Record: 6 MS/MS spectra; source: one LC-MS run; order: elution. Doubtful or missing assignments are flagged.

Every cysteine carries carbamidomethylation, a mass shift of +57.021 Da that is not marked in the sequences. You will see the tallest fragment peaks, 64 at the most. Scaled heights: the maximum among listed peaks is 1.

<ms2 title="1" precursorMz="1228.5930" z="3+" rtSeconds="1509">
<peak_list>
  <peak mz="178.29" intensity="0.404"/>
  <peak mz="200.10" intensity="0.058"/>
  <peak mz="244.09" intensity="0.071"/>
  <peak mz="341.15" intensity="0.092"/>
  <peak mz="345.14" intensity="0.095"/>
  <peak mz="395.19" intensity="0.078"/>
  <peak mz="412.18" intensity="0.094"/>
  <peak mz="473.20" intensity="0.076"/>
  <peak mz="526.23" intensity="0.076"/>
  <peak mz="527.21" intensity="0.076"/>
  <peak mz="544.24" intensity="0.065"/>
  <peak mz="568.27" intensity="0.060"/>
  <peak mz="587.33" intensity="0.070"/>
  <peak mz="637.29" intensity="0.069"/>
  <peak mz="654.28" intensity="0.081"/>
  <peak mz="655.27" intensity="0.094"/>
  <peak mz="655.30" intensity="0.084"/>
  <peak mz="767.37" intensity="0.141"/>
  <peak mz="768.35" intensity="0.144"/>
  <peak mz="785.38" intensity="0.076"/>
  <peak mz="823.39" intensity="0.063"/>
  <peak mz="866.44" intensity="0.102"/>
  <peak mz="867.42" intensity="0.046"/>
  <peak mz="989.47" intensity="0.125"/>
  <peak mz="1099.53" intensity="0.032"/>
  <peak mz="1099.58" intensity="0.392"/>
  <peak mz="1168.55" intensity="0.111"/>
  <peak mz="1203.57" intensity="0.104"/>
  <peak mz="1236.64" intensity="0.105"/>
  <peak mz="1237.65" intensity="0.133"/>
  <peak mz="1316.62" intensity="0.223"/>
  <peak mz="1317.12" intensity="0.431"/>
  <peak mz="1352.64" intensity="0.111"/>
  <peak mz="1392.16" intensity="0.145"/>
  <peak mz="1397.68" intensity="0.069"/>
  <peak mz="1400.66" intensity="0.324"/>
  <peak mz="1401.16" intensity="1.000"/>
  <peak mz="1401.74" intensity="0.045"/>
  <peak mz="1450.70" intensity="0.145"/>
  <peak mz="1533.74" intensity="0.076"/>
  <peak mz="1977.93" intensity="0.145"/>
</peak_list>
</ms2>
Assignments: 587.33: y(5) | 1099.58: y(10) | 1236.64: y(11) | 1533.74: y(13) | 767.37: y(13)++ | 1977.93: y(17) | 989.47: y(17)++ | 1203.57: y(22)++ | 1316.62: y(24)++ | 1400.66: y(26)++ | 200.10: b(2) | 544.24: b(6) | 785.38: b(8) | 1392.16: y(26)-NH3++ | 341.15: b(4)-NH3 | 412.18: b(5)-NH3 | 526.23: b(6)-H2O | 527.21: b(6)-NH3 | 654.28: b(7)-H2O | 655.27: b(7)-NH3 | 768.35: b(8)-NH3 | 866.44: b(9)-H2O | 867.42: b(9)-NH3 | 244.09: internal DQ | 345.14: internal TGAD | 395.19: internal PAPE | 1237.65: y(11) isotope | 1317.12: y(24)++ isotope | 1401.16: y(26)++ isotope
Candidate peptides:
#1 QATGADQLVPAPEAGATQPAEFHCHPSNTINALNR (confidence 0.90)
Modifications: only the fixed ones | Matched intensity: 79% | Cleavages seen: 11 of 34 | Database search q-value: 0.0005 | Organism: Escherichia coli | Observed mass: 3682.757 Da

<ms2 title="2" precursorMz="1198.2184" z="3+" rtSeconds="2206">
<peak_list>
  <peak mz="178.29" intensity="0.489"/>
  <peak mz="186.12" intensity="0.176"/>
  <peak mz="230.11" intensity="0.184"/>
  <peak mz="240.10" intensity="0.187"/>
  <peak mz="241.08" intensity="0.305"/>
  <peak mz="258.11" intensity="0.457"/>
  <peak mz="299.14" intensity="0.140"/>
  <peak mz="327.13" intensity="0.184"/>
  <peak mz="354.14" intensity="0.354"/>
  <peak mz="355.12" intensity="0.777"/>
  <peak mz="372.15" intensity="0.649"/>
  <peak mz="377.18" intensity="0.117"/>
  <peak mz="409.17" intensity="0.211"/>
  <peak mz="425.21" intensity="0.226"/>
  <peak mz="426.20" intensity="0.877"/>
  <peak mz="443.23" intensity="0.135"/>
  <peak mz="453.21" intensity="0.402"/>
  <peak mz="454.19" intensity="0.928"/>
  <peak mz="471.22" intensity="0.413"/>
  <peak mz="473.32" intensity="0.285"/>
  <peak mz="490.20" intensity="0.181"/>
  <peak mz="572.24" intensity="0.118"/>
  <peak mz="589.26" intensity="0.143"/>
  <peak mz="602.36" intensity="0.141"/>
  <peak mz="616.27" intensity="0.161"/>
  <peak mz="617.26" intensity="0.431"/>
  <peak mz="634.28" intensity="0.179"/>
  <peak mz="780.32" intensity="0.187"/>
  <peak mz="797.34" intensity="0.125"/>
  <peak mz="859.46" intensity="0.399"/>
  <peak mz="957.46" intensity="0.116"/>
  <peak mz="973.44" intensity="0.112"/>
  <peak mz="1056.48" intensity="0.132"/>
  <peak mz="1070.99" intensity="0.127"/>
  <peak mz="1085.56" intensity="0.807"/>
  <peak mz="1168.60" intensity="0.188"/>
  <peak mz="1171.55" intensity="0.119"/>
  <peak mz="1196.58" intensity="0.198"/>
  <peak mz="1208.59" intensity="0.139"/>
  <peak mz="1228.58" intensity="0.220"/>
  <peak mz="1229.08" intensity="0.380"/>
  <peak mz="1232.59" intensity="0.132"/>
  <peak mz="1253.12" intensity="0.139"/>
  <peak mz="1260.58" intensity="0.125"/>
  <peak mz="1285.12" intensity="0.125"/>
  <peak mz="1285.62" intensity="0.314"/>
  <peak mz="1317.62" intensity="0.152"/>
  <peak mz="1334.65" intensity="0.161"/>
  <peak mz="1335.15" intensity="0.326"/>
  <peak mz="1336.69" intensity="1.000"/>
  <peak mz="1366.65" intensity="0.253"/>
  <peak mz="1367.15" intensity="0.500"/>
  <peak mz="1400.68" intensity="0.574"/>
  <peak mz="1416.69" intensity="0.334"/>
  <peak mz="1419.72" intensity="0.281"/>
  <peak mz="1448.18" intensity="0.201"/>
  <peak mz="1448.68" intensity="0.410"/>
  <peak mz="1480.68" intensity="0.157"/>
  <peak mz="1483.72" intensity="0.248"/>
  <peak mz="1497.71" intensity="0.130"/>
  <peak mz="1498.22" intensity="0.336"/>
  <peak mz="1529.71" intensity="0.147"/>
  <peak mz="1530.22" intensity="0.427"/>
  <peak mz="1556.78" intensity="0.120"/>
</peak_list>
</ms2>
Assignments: 473.32: y(4) | 602.36: y(5) | 859.46: y(8) | 1085.56: y(10) | 1232.59: y(11) | 1400.68: y(13) | 1260.58: y(22)++ | 258.11: b(2) | 372.15: b(3) | 471.22: b(4) | 634.28: b(5) | 797.34: b(6) | 1168.60: y(11)-CH4SO | 1285.62: y(12)-H2O | 1336.69: y(13)-CH4SO | 1483.72: y(14)-CH4SO | 1529.71: y(14)-H2O | 1228.58: y(22)-CH4SO++ | 240.10: b(2)-H2O | 241.08: b(2)-NH3 | 354.14: b(3)-H2O | 355.12: b(3)-NH3 | 453.21: b(4)-H2O | 454.19: b(4)-NH3 | 616.27: b(5)-H2O | 617.26: b(5)-NH3 | 780.32: b(6)-NH3 | 230.11: a(2) | 443.23: a(4) | 299.14: internal YY-CO | 327.13: internal YY | 377.18: internal NVY | 490.20: internal YYY | 589.26: internal VYYY | 1229.08: y(22)-CH4SO++ isotope
Candidate peptides:
#1 QENVYYYITTLNENYHM(ox)PAM(ox)PEGAEEGIRK (confidence 0.90)
Modifications: oxidation on M17 and oxidation on M20 | Matched intensity: 62% | Cleavages seen: 12 of 29 | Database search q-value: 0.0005 | Organism: Escherichia coli | Observed mass: 3591.633 Da

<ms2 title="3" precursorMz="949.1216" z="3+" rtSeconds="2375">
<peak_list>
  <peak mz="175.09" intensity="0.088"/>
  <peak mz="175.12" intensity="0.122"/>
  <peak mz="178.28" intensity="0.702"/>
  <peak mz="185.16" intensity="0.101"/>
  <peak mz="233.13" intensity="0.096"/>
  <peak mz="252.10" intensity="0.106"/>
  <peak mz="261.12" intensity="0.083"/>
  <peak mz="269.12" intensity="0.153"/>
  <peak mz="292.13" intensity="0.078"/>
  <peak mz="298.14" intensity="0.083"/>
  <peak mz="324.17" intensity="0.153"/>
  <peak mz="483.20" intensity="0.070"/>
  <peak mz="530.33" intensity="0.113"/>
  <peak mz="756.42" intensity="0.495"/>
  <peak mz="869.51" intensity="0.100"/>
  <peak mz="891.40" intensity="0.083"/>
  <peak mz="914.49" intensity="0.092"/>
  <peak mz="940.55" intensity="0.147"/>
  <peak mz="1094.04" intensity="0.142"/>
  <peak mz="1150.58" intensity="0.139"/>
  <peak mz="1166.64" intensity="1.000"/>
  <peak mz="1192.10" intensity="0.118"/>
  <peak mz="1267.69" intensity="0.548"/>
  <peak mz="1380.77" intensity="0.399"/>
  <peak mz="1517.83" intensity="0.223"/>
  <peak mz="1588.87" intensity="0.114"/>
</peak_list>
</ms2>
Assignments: 175.12: y(1) | 530.33: y(4) | 756.42: y(6) | 869.51: y(7) | 940.55: y(8) | 1166.64: y(10) | 1267.69: y(11) | 1380.77: y(12) | 1517.83: y(13) | 1588.87: y(14) | 269.12: b(3) | 252.10: b(3)-NH3 | 483.20: b(5)-CH4SO | 298.14: internal PEA
Candidate peptides:
#1 GPNMM(ox)IDEDTHAHLTPEAIPELLER (confidence 0.65)
#2 GPNM(ox)MIDEDTHAHLTPEAIPELLER (confidence 0.25)
Organism: Escherichia coli | Observed mass: 2844.343 Da

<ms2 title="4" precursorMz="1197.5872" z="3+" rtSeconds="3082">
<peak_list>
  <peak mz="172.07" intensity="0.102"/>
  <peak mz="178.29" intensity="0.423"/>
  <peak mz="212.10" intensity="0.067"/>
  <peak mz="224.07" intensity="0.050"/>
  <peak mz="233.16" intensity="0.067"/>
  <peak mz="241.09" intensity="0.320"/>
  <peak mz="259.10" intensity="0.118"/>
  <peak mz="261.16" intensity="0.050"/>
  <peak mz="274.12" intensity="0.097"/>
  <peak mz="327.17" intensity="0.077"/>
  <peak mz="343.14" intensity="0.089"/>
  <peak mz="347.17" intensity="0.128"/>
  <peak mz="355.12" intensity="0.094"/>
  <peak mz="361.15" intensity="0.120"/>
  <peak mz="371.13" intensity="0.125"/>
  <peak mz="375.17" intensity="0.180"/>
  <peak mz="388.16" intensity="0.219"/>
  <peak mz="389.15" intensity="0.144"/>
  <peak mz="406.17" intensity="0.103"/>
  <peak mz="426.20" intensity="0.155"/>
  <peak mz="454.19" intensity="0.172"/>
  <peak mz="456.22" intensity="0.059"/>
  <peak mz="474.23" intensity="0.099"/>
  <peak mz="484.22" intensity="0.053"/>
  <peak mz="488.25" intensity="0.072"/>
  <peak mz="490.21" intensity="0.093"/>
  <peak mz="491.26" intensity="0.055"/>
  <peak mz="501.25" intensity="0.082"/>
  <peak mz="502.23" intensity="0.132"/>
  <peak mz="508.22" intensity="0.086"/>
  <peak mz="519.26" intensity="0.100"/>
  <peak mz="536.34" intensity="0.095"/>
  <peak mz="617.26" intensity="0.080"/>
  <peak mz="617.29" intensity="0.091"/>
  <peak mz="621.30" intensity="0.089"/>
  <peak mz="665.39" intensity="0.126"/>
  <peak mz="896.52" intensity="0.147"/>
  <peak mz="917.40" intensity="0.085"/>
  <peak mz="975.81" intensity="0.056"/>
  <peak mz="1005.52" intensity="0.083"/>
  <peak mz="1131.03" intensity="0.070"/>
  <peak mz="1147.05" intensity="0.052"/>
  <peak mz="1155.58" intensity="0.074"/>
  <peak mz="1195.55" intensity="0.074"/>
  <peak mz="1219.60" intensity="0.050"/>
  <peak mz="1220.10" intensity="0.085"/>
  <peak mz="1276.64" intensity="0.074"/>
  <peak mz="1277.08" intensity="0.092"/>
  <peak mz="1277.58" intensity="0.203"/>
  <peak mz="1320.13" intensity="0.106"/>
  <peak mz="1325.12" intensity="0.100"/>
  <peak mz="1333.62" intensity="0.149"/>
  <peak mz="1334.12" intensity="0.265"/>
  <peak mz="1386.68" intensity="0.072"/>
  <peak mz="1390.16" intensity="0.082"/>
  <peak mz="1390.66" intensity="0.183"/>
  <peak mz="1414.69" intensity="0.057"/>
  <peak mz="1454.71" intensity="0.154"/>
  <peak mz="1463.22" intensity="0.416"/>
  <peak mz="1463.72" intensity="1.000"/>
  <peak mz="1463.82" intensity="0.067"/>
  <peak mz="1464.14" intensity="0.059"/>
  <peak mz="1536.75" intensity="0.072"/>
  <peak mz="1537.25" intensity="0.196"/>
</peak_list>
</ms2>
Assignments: 536.34: y(4) | 665.39: y(5) | 1219.60: y(21)++ | 1414.69: y(25)++ | 1463.22: y(26)++ | 1536.75: y(27)++ | 172.07: b(2) | 259.10: b(3) | 406.17: b(4) | 519.26: b(5) | 241.09: b(3)-H2O | 388.16: b(4)-H2O | 389.15: b(4)-NH3 | 501.25: b(5)-H2O | 502.23: b(5)-NH3 | 491.26: a(5) | 212.10: internal PGG | 375.17: internal PGGY | 488.25: internal PGGYI | 617.29: internal PGGYIE | 1220.10: y(21)++ isotope | 1463.72: y(26)++ isotope | 1537.25: y(27)++ isotope
Candidate peptides:
#1 NGSFLFPGGYIENADLSSYRPITSHSDEYLIK (confidence 0.90)
Modifications: none | Matched intensity: 47% | Cleavages seen: 9 of 31 | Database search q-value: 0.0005 | Organism: Escherichia coli | Observed mass: 3589.740 Da

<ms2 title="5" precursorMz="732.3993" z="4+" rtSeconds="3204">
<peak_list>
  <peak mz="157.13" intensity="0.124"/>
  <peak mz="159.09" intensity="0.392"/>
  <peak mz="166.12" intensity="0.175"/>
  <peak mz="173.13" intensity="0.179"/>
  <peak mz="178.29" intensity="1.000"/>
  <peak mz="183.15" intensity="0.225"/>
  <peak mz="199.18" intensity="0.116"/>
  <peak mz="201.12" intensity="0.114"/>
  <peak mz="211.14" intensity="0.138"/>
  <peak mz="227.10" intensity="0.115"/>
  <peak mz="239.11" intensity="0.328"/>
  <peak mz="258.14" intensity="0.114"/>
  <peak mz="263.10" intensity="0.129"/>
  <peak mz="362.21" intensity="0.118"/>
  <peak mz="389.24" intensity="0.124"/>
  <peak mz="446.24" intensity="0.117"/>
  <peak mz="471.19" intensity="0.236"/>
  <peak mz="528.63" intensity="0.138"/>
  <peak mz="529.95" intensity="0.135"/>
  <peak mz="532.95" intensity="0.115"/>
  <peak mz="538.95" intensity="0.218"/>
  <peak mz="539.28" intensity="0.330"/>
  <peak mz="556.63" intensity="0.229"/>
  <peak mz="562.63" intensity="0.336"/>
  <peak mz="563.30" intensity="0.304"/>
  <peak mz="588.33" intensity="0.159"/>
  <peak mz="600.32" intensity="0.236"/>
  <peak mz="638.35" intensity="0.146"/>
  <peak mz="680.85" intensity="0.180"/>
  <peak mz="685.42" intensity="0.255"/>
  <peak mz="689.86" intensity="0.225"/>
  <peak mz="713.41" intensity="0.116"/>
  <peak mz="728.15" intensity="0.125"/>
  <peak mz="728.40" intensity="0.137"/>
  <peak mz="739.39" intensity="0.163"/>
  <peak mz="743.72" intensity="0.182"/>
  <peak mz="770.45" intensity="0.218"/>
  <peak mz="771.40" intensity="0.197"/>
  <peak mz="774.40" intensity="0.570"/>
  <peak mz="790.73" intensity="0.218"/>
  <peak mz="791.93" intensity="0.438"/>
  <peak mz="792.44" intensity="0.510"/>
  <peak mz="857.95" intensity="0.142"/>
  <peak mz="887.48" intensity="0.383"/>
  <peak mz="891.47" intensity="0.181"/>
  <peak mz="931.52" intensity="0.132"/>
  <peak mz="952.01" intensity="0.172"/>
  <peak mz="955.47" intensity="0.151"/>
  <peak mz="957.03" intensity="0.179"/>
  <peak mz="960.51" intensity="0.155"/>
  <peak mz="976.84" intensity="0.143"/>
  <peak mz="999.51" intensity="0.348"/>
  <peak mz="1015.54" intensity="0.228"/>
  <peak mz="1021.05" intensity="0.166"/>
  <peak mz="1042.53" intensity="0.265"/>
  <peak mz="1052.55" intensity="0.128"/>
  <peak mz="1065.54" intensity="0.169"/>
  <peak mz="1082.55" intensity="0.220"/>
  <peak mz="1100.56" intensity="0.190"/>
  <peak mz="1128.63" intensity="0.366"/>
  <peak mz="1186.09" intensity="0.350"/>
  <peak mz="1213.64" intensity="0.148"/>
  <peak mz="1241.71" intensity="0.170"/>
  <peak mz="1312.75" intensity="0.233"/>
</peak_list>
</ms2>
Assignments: 389.24: y(3) | 588.33: y(5) | 774.40: y(7) | 887.48: y(8) | 1015.54: y(9) | 1128.63: y(10) | 1241.71: y(11) | 1312.75: y(12) | 960.51: y(17)++ | 239.11: b(2) | 362.21: b(7)++ | 689.86: b(13)++ | 739.39: b(14)++ | 538.95: b(15)+++ | 562.63: b(16)+++ | 600.32: b(17)+++ | 258.14: y(2)-H2O | 952.01: y(17)-NH3++ | 891.47: b(9)-NH3 | 446.24: b(9)-NH3++ | 680.85: b(13)-H2O++ | 728.15: p-NH3++++ | 539.28: b(15)+++ isotope | 728.40: p-NH3++++ isotope
Candidate peptides:
#1 HTGSKLVNAVQQDVHAILQLGEAQIEK (confidence 0.99)
Modifications: none | Matched intensity: 38% | Cleavages seen: 13 of 26 | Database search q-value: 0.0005 | Organism: Escherichia coli | Observed mass: 2925.568 Da

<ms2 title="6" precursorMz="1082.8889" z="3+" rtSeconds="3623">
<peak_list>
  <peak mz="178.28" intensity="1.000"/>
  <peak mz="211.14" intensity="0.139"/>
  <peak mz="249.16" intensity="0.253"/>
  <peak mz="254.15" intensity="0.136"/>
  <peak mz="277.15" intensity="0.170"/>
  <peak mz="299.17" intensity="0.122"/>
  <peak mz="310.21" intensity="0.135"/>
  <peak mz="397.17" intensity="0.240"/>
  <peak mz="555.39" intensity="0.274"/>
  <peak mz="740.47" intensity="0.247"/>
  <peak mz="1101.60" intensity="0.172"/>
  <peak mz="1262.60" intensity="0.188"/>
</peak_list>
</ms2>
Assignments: 555.39: y(5) | 740.47: y(8) | 1101.60: y(11) | 299.17: b(3) | 397.17: b(4)-NH3 | 310.21: internal LPV
Candidate peptides:
#1 QGIDLPVTGIAHSPDDTSDLIDM(ox)VGGAPLVVK (confidence 0.60)
Observed mass: 3245.645 Da

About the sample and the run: Organism: Escherichia coli. The study develops and validates false-discovery-rate estimation for protein-protein interactions identified by crosslinking mass spectrometry in E. coli. In this dataset, complexes affinity-purified from E. coli K12 strains with endogenously SPA-tagged RpoB, NusG or YacL were crosslinked with the photoactivatable crosslinker sulfo-SDA. Crosslinked peptides were separated by size exclusion and acquired per fraction in duplicate injections to map the binding site of YacL on RNA polymerase. Sample conditions: run type: fraction series; strain: K12; material: affinity pull-down eluate from cell lysate; genotype: SPA-tagged yacL; treatment: anti-FLAG pull-down, bait YacL; extract: sulfo-SDA crosslinked tryptic peptides, peptide size exclusion fraction; fraction: SEC fraction 06. The proteins were cleaved with trypsin. The mass spectrometer used for acquisition was Orbitrap Fusion Lumos.